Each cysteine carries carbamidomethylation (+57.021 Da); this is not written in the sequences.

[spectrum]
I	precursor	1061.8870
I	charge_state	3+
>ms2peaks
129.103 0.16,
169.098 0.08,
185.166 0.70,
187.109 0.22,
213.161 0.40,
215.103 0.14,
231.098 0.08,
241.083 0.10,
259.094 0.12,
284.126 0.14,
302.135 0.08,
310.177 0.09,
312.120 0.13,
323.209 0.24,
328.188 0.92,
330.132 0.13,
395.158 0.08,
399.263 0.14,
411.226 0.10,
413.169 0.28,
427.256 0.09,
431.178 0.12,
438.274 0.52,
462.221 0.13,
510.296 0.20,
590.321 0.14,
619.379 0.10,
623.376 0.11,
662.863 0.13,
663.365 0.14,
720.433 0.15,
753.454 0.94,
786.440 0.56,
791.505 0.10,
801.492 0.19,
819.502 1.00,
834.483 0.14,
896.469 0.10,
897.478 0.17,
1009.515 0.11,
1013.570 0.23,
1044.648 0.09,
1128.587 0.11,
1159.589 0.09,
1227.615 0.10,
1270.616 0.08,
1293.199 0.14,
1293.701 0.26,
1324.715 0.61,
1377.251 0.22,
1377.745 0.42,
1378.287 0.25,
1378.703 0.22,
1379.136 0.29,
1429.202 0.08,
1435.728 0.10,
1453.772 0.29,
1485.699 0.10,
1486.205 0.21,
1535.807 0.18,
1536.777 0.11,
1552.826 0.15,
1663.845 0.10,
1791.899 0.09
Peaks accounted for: y4 (438.274); y8 (834.483); y15 (1535.807); y25++ (1293.199); y27++ +PA (1377.251); b2 +EE (259.094); b3 +A (330.132); b4 +T (431.178); y3-H2O (323.209); b2-H2O (241.083); b3-H2O (312.120); b4-H2O (413.169); a2 (231.098); a3 (302.135); y25++ M+1 (1293.701); y27++ M+1 (1377.745)
Leading candidate: EEATPAPAVVETPVKEPETTTTAPVAEPPKP
Confidence: 0.90
Lower-ranked matches: none
Cleavages seen: 7 of 30

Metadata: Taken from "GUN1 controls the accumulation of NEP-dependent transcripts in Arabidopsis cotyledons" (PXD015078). Sample from Arabidopsis thaliana. Soluble protein extracts from 6-day-old seedlings grown on plates with or without the plastid translation inhibitor lincomycin were analysed by DDA proteomics to find chloroplast transit peptide fragments. Wild type and gun1 mutants were compared; the runs here are wild type (Col-0) only. Soluble proteins from ground 6 DAS seedlings in HEPES buffer, short SDS-PAGE, in-gel trypsin digestion; nanoLC on a 40 cm C18 column, 60 min gradient, Q Exactive HF DDA (top 30). The sample: strain: Col-0; genotype: wild type; material: seedlings (cotyledons); treatment: lincomycin; time: 6 days after sowing; extract: soluble protein fraction. Peptides were generated by digestion with trypsin.